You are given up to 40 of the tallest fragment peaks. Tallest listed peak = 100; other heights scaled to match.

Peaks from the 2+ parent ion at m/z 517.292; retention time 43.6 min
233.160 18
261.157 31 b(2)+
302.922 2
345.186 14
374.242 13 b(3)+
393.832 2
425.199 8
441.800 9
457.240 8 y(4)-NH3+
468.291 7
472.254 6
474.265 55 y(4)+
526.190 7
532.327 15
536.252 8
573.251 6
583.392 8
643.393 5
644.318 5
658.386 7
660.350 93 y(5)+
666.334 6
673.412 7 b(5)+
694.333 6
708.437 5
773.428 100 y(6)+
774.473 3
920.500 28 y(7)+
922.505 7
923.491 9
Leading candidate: LFIWLDAR
ID confidence: very strong, 99%
Competing matches: none close
Formula: C51H76N12O11
Intensity explained: 67%
Bond coverage: 5 of 7
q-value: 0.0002
Protein: site-specific DNA-methyltransferase (adenine-specific) (CCNA_00869, A0A0H3C6H9)
Residues: 796-803

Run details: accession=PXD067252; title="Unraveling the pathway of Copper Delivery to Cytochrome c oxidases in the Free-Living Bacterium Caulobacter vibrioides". Sampled organism(s): Caulobacter vibrioides NA1000. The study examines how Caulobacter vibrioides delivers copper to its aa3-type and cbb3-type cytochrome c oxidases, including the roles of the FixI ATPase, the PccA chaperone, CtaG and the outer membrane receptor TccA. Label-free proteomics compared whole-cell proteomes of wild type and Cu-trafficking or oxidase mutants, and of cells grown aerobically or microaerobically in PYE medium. Protein digestion was performed with trypsin. Mass spectrometer: timsTOF Pro.